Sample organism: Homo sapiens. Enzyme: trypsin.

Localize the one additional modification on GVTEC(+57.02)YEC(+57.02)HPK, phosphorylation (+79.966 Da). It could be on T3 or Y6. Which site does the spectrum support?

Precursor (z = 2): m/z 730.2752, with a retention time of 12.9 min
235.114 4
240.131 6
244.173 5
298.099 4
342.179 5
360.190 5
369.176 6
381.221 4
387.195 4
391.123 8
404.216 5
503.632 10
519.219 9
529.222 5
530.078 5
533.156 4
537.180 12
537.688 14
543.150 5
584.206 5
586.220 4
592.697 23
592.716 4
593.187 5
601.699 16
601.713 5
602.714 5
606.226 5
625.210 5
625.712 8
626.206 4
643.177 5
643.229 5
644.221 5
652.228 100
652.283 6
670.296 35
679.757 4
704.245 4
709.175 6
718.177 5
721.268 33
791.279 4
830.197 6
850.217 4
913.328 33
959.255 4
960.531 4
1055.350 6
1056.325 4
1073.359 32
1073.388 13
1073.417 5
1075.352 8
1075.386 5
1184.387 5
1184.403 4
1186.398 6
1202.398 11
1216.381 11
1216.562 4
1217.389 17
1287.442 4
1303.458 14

The answer is Y6, corresponding to GVTEC(+57.02)Y(+79.97)EC(+57.02)HPK. On the basis of y8²⁺ at 601.699, y6 at 913.328 and y7 at 1073.359, the site that fits is Y6, not T3.

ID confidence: near certain
Explained peaks:
- y9²⁺, 652.228
- y5, 670.296
- y6, 913.328
- precursor-H2O²⁺, 721.268
- y7, 1073.359
- y8-H2O²⁺, 592.697
- y8²⁺, 601.699
- y9, 1303.458
- y7²⁺, 537.180
- b9, 1216.381
- y8, 1202.398
- y5-H2O, 652.283
- b4-H2O, 369.176
- y7-H2O, 1055.350
- b3-H2O, 240.131
- y8-H2O, 1184.387
- y8-NH3²⁺, 593.187
- y9-H2O²⁺, 643.229
- y7-NH3, 1056.325
- y3, 381.221
- int. C(+57.02)H, 298.099
- b4, 387.195